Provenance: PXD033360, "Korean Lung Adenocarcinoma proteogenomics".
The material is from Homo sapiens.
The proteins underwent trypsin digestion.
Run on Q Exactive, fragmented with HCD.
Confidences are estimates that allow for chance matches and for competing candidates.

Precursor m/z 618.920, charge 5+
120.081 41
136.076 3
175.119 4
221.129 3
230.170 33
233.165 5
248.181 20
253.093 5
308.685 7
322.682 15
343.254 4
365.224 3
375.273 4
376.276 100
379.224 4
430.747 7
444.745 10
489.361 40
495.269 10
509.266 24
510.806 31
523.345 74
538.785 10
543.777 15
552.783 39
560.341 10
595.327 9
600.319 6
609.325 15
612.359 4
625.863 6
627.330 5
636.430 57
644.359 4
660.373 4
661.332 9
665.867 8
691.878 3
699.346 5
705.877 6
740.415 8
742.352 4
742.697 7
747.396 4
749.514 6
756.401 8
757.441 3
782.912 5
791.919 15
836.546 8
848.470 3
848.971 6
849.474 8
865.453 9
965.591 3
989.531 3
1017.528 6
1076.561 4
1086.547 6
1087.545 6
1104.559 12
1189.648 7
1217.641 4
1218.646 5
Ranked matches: {"[TMT6plex]-LVRPEVD[Dehydrated]VMC[Carbamidomethyl]TAFHDNEETFLK[TMT6plex]": "favoured", "[TMT6plex]-LVRPE[Dehydrated]VDVMC[Carbamidomethyl]TAFHDNEETFLK[TMT6plex]": "outside chance"}
Same sequence; the site is what is uncertain.
Protein match: Albumin (ALB, P02768); Species: Homo sapiens; Neutral mass: 3089.564 Da
Explained peaks, assuming the first:
- 376.28: y1
- 489.36: y2
- 636.43: y3
- 343.25: b1
- 510.81: b7^2+
- 560.34: b8^2+
- 625.86: b9^2+
- 705.88: b10^2+
- 756.40: b11^2+
- 791.92: b12^2+
- 865.45: b13^2+
- 661.33: b15^3+
- 699.35: b16^3+
- 747.40: b11-H2O^2+
- 782.91: b12-H2O^2+
- 253.09: internal-HD
- 120.08: imm. F
- 230.17: cleaved tag